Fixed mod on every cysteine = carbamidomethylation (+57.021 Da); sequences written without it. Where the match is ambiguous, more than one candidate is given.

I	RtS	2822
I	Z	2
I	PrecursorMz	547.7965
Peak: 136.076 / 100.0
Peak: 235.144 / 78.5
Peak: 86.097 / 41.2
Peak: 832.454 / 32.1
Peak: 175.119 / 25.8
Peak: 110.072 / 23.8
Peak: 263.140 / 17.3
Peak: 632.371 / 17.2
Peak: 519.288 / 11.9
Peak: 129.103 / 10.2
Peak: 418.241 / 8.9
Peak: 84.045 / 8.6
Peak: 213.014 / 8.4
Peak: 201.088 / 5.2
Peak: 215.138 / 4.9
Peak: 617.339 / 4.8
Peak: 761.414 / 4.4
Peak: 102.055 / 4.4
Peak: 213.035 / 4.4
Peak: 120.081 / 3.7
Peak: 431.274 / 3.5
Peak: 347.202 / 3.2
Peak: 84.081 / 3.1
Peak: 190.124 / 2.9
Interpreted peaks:
| m/z | ion |
|---|---|
| 175.12 | y1 +R |
| 347.20 | y3 +AT |
| 418.24 | y4 +A |
| 519.29 | y5 +T |
| 632.37 | y6 +L |
| 761.41 | y7 +E |
| 832.45 | y8 +A |
| 263.14 | b2 +YV |
| 235.14 | a2 |
| 201.09 | int. AE |
| 215.14 | int. LT |
| 84.05 | imm. E-H2O |
| 86.10 | imm. L/I |
| 102.06 | imm. E |
| 136.08 | imm. Y |
ID: YVAELTAATR
Est. probability: 99%
Modifications: none
Formula: C48H79N13O16
Precursor mass error: +1.5 ppm
Share of listed intensity explained: 85%

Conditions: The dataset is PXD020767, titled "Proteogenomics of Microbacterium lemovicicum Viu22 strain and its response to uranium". The sample is from Microbacterium sp. LEw-1055. Recorded for this sample: strain: Viu22. Digest: trypsin. The measurements were made on Q Exactive HF.